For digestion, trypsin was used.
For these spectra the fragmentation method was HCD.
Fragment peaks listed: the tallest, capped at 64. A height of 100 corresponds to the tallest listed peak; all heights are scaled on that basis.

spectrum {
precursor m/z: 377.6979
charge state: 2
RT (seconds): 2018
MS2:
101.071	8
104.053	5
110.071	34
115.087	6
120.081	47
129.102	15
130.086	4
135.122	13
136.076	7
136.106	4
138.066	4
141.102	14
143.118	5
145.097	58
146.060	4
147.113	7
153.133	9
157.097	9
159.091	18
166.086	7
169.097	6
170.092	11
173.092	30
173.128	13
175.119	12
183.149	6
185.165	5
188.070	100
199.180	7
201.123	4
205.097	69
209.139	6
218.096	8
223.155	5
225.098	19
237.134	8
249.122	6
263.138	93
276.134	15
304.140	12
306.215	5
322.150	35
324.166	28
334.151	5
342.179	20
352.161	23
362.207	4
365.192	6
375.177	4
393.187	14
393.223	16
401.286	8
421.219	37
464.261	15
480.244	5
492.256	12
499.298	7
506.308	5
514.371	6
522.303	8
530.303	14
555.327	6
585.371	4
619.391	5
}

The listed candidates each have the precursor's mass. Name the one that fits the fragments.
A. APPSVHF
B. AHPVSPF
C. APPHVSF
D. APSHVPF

APSHVPF, labeled D.

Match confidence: probable
Explained peaks: 166.086 y1, 263.138 y2, 362.207 y3, 342.179 y6^2+, 169.097 b2, 393.187 b4, 492.256 b5, 375.177 b4-18, 141.102 a2, 365.192 a4, 464.261 a5, 304.140 int PSH-18, 322.150 int PSH, 324.166 int SHV, 421.219 int PSHV, 110.071 immonium H, 120.081 immonium F